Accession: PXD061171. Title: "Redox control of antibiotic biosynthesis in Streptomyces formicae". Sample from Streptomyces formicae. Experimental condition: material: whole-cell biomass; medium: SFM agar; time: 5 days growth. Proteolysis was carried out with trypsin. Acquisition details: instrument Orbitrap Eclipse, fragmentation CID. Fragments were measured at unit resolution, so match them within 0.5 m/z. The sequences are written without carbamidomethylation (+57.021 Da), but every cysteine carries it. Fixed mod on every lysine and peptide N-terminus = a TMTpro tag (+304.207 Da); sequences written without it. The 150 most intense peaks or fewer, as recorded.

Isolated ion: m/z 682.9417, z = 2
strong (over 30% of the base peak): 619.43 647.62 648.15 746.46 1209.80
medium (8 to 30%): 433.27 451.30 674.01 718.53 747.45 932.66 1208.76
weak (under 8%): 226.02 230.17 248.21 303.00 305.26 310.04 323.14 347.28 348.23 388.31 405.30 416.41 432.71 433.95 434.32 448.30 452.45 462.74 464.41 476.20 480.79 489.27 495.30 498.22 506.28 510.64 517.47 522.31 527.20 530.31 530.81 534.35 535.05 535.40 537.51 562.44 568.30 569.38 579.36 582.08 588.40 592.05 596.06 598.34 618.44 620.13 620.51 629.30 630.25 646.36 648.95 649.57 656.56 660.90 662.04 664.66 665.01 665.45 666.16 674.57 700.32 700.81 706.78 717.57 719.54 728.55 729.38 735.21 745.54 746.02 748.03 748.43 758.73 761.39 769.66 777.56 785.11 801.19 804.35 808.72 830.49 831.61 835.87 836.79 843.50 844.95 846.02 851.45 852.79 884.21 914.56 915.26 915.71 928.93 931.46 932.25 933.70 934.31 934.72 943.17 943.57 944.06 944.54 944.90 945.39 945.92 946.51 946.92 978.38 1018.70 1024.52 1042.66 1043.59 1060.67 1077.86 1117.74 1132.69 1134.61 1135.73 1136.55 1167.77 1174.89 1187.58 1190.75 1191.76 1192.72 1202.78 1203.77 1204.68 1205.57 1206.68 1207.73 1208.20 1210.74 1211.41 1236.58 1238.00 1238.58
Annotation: 451.30 is y1 +K, 718.53 is y4 +VPA, 831.61 is y5 +L, 932.66 is y6 +T, 433.27 is b1 +Q, 534.35 is b2 +T, 647.62 is b3 +L, 746.46 is b4 +V, 914.56 is b6 +PA, 619.43 is y3 or a3, 674.01 is precursor-H2O^2, 452.45 is y1 M+1, 719.54 is y4 M+1, 747.45 is b4 M+1, 933.70 is y6 M+1
Peptide call: QTLVPAK (prob. 0.99)
Modifications: only the fixed ones | Formula: C50[13C]14H111N11[15N]4O16 | Precursor error: +0.3 ppm | Explained intensity: 57% | Bond coverage: 5 of 6 | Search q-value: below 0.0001 | Protein's organism: Streptomyces formicae | Neutral mass: 1363.869 Da | Order not fixed by the main ion series: P5-A6